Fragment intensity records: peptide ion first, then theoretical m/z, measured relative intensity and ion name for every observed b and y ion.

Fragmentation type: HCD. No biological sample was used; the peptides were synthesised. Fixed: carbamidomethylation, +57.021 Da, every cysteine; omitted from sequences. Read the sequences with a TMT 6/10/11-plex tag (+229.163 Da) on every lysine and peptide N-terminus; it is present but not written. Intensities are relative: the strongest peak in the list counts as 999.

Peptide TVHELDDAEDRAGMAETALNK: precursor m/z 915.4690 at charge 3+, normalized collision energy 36
	(331.22;641) (b1)
	(376.28;999) (y1)
	(430.29;698) (b2)
	(490.32;434) (y2)
	(555.79;396) (b8²⁺)
	(567.35;452) (b3)
	(603.40;245) (y3)
	(674.44;226) (y4)
	(695.89;811) (y11²⁺)
	(696.39;942) (b4)
	(753.40;434) (y12²⁺)
	(775.49;415) (y5)
	(853.44;923) (y14²⁺)
	(910.95;886) (y15²⁺)
	(924.50;565) (b6)
	(968.47;226) (y16²⁺)
	(975.57;207) (y7)
	(985.46;320) (b16²⁺)
	(1025.01;434) (y17²⁺)
	(1039.53;923) (b7)
	(1089.53;377) (y18²⁺)
	(1110.56;320) (b8)
	(1158.06;622) (y19²⁺)
	(1163.63;226) (y9)
	(1207.59;302) (y20²⁺)
	(1234.67;302) (y10)
	(1239.61;207) (b9)
	(1354.63;207) (b10)

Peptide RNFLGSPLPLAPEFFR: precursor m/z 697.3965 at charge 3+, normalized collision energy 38
	(175.12;210) (y1)
	(250.66;60) (b2²⁺)
	(322.19;30) (y2)
	(324.19;50) (b3²⁺)
	(348.18;130) (y5²⁺)
	(380.74;70) (b4²⁺)
	(383.70;20) (y6²⁺)
	(386.27;30) (b1)
	(409.25;170) (b5²⁺)
	(452.76;579) (b6²⁺)
	(469.26;210) (y3)
	(488.77;130) (y8²⁺)
	(500.31;20) (b2)
	(501.29;579) (b7²⁺)
	(557.83;689) (b8²⁺)
	(598.30;50) (y4)
	(606.36;180) (b9²⁺)
	(647.38;20) (b3)
	(662.90;170) (b10²⁺)
	(695.35;699) (y5)
	(698.42;270) (b11²⁺)
	(760.47;40) (b4)
	(766.39;460) (y6)
	(811.47;40) (b13²⁺)
	(817.49;70) (b5)
	(879.47;250) (y7)
	(904.52;190) (b6)
	(958.54;20) (b15²⁺)
	(976.53;999) (y8)
	(1001.57;40) (b7)
	(1089.61;50) (y9)
	(1114.66;140) (b8)
	(1186.66;50) (y10)
	(1330.72;20) (y12)
	(1395.83;10) (b11)

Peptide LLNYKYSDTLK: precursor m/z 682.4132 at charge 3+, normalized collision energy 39
	(343.25;999) (b1)
	(376.28;909) (y1)
	(456.34;420) (b2)
	(489.36;260) (y2)
	(545.85;330) (b5²⁺)
	(570.38;390) (b3)
	(590.41;949) (y3)
	(627.39;180) (b6²⁺)
	(656.90;150) (y7²⁺)
	(670.90;80) (b7²⁺)
	(705.43;270) (y4)
	(728.42;769) (b8²⁺)
	(733.44;160) (b4)
	(738.43;170) (y8²⁺)
	(778.94;150) (b9²⁺)
	(792.47;280) (y5)
	(795.45;250) (y9²⁺)
	(835.48;130) (b10²⁺)
	(851.99;300) (y10²⁺)
	(955.53;300) (y6)
	(1090.70;10) (b5)
	(1312.79;20) (y7)
	(1455.82;30) (b8)

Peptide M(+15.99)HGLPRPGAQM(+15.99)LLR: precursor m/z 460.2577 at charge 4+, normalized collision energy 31
	(175.12;185) (y1)
	(257.64;530) (b2²⁺)
	(286.15;876) (b3²⁺)
	(288.20;111) (y2)
	(342.69;160) (b4²⁺)
	(377.21;62) (b1)
	(385.55;25) (y10³⁺)
	(388.22;12) (b9³⁺)
	(401.29;160) (y3)
	(423.25;12) (y11³⁺)
	(430.90;86) (b10³⁺)
	(479.91;25) (b11³⁺)
	(487.94;12) (y13³⁺)
	(514.26;37) (b2)
	(529.30;12) (y9²⁺)
	(548.32;86) (y4)
	(571.29;173) (b3)
	(577.83;999) (y10²⁺)
	(581.82;99) (b9²⁺)
	(634.37;86) (y11²⁺)
	(645.85;99) (b10²⁺)
	(662.88;210) (y12²⁺)
	(684.37;37) (b4)
	(719.37;25) (b11²⁺)
	(901.49;49) (y8)

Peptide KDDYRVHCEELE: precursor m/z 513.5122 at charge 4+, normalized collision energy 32
	(148.06;250) (y1)
	(261.14;50) (y2)
	(351.73;70) (b2²⁺)
	(409.24;220) (b3²⁺)
	(458.26;70) (b7³⁺)
	(511.61;50) (b8³⁺)
	(554.62;300) (b9³⁺)
	(597.63;999) (b10³⁺)
	(635.33;130) (b11³⁺)
	(686.89;10) (b7²⁺)
	(831.43;10) (b9²⁺)
	(895.95;60) (b10²⁺)

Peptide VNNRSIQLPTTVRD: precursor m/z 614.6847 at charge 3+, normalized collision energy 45
	(134.04;50) (y1)
	(290.15;120) (y2)
	(329.24;370) (b1)
	(344.68;40) (y6²⁺)
	(357.22;230) (b4²⁺)
	(389.21;100) (y3)
	(400.73;120) (b5²⁺)
	(443.28;390) (b2)
	(457.27;180) (b6²⁺)
	(490.26;150) (y4)
	(521.30;999) (b7²⁺)
	(521.80;440) (y9²⁺)
	(557.32;370) (b3)
	(577.85;420) (b8²⁺)
	(591.31;210) (y5)
	(626.37;110) (b9²⁺)
	(676.90;140) (b10²⁺)
	(688.36;739) (y6)
	(700.39;40) (y12²⁺)
	(727.42;60) (b11²⁺)
	(757.41;60) (y13²⁺)
	(776.95;50) (b12²⁺)
	(801.45;170) (y7)
	(929.51;170) (y8)
	(1041.60;60) (b7)
	(1042.59;160) (y9)
	(1129.62;130) (y10)
	(1154.68;60) (b8)

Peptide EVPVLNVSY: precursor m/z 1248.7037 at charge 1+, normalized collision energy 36
	(269.11;10) (y2)
	(359.21;999) (b1)
	(458.28;709) (b2)
	(555.33;220) (b3)
	(654.40;250) (b4)
	(767.49;110) (b5)
	(881.53;120) (b6)
	(980.60;20) (b7)

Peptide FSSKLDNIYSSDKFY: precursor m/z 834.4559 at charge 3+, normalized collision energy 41
	(182.08;10) (y1)
	(329.15;10) (y2)
	(377.24;240) (b1)
	(454.78;130) (b4²⁺)
	(464.27;130) (b2)
	(511.33;50) (b5²⁺)
	(551.30;110) (b3)
	(568.84;999) (b6²⁺)
	(625.86;689) (b7²⁺)
	(682.40;140) (b8²⁺)
	(686.41;440) (y3)
	(763.93;50) (b9²⁺)
	(801.43;80) (y4)
	(888.47;90) (y5)
	(975.50;180) (y6)
	(1136.67;80) (b6)
	(1138.56;130) (y7)
	(1250.71;60) (b7)
	(1251.65;50) (y8)
	(1363.80;20) (b8)
	(1365.69;30) (y9)

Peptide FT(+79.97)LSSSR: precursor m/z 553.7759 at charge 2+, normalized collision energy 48
	(175.12;999) (y1)
	(262.15;110) (y2)
	(349.18;70) (y3)
	(377.24;310) (b1)
	(436.22;120) (y4)
	(549.30;140) (y5)

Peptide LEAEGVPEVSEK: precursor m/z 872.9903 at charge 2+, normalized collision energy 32
	(343.25;170) (b1)
	(376.28;220) (y1)
	(459.26;10) (y6²⁺)
	(472.30;240) (b2)
	(505.32;60) (y2)
	(543.33;120) (b3)
	(592.35;180) (y3)
	(672.38;210) (b4)
	(691.42;140) (y4)
	(729.40;390) (b5)
	(820.46;30) (y5)
	(828.47;689) (b6)
	(917.51;999) (y6)
	(925.52;10) (b7)
	(1016.58;50) (y7)
	(1054.56;90) (b8)
	(1073.60;190) (y8)
	(1153.63;70) (b9)
	(1202.65;100) (y9)
	(1240.66;20) (b10)
	(1273.68;110) (y10)
	(1369.70;50) (b11)
	(1402.73;100) (y11)